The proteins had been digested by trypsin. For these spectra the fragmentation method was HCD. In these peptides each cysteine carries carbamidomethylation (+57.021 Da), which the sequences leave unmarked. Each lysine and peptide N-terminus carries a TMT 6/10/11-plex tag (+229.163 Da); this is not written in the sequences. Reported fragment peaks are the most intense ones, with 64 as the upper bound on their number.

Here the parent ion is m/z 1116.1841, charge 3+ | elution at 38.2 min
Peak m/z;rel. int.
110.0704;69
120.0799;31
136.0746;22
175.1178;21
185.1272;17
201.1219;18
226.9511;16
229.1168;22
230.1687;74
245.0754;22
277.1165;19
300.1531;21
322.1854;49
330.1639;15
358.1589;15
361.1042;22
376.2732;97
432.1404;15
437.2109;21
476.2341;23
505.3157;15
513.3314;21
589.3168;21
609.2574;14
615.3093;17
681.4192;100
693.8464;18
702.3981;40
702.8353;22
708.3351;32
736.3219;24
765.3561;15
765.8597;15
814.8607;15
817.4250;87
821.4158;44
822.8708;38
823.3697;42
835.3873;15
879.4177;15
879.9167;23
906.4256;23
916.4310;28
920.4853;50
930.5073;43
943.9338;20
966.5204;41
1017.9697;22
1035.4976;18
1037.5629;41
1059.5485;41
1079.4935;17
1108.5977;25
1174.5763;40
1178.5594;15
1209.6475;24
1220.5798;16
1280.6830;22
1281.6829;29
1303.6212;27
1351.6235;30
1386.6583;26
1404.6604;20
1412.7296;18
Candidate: MDLIDLEDETIDAEVM[+15.9949]NSLAVTMDDFR
Posterior probability: 55%
Close rivals: MDLIDLEDETIDAEVMNSLAVTM[+15.9949]DDFR - 30%
The doubt is over which residue is modified.
Peak annotations under the best match: F immonium (120.08), y1 (175.12), tag ion (230.17), int IDA (300.15), y2 (322.19), int TID (330.16), int DLE (358.16), y3 (437.21), b2 (476.23), b3 (589.32), b4 (702.40), b5 (817.43), b6 (930.51), b7 (1059.55), b8 (1174.58), b9 (1303.62), y12-CH4SO (1351.62), b10-H2O (1386.66), b10 (1404.66)